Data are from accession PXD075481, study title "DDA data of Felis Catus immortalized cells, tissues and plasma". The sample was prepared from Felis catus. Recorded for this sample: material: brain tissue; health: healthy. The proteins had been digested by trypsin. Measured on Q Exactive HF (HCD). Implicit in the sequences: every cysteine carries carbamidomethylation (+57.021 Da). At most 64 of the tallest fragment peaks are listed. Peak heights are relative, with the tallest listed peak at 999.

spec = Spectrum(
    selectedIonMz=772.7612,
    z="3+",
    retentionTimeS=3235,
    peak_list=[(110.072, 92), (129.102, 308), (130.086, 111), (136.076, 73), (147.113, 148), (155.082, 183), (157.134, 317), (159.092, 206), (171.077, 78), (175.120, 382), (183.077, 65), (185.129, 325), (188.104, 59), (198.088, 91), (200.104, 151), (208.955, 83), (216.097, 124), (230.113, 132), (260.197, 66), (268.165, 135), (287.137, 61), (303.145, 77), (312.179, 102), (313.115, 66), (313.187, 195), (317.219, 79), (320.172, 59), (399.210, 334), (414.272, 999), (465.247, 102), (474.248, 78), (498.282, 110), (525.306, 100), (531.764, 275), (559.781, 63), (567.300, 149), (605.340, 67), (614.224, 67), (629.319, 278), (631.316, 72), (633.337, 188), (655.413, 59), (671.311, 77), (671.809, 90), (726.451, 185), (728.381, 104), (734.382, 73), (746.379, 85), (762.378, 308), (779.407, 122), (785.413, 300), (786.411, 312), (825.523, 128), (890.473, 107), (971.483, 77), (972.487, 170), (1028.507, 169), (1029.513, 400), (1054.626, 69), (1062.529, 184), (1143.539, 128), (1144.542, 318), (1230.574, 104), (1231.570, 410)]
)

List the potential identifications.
{"YREALEKGDVTTQVALQPGLK": "99%"}

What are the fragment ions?
- y1-H2O+, 129.10
- y1-NH3+, 130.09
- immonium Y, 136.08
- y1+, 147.11
- y2+, 260.20
- int(PGL), 268.17
- b2-NH3+, 303.15
- int(ALQ), 313.19
- y3+, 317.22
- b2+, 320.17
- y4+, 414.27
- b8-H2O++, 465.25
- b8++, 474.25
- y5-NH3+, 525.31
- b9++, 531.76
- a5+, 605.34
- b5+, 633.34
- y6+, 655.41
- y7+, 726.45
- a6+, 734.38
- b13++, 746.38
- b6+, 762.38
- y8+, 825.52
- b7+, 890.47
- y10+, 1054.63
- b9+, 1062.53